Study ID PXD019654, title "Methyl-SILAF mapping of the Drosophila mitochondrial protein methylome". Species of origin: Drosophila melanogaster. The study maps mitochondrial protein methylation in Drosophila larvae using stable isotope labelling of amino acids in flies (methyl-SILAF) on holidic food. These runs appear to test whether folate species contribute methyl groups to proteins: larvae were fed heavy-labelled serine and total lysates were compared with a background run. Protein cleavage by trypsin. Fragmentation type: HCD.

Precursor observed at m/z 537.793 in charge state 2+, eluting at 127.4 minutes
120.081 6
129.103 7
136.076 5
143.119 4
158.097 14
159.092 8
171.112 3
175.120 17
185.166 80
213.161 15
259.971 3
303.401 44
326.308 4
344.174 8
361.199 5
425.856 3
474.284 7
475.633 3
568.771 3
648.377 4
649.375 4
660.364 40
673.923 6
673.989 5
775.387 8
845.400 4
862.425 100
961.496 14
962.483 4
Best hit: LVSDWLWR [0.99]
Bonds covered: 7 of 7; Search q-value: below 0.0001; Source protein: Acyl-coenzyme A oxidase (Dmel\CG4586, Q9W3U0); Residues: 361-368
Interpreted peaks:
- imm(W), 159.092
- y1, 175.120
- a2, 185.166
- b2, 213.161
- y2-NH3, 344.174
- y2, 361.199
- y3, 474.284
- y4, 660.364
- y5, 775.387
- y6-NH3, 845.400
- y6, 862.425
- y7, 961.496